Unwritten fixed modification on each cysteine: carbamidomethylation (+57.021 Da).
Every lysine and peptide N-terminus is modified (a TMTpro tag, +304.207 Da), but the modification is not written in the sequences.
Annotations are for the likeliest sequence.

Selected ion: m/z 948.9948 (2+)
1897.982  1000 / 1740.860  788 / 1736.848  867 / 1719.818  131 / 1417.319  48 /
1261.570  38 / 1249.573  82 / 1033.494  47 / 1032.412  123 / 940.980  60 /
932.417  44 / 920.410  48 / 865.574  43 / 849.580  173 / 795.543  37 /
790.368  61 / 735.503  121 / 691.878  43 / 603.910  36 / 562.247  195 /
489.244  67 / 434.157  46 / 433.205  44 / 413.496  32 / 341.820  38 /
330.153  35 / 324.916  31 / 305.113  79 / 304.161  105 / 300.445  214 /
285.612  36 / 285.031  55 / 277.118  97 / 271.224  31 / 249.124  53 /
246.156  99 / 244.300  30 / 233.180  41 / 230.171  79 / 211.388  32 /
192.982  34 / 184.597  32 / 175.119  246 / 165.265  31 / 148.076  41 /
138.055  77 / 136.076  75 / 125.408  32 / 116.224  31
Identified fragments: y1 175.119; y2 304.161; y3 433.205; y4 562.247; y8 1032.412; b3 865.574
Peptide matches:
* GKAPEEDEEER, 90%
Molecular formula: C67[13C]14H131N17[15N]4O30
Calculated mass: 1895.9722 Da
Share of listed intensity explained: 13%
Protein match: Mitochondrial inner membrane m-AAA protease component paraplegin (SPG7, Q9UQ90)
Residues the ladder does not order: G1-A3, P4-D7

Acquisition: Species: Homo sapiens. Cleaved with trypsin. Acquisition instrument: Q Exactive HF-X. Where isotope peaks gave a fragment's charge, it was converted to its singly charged m/z.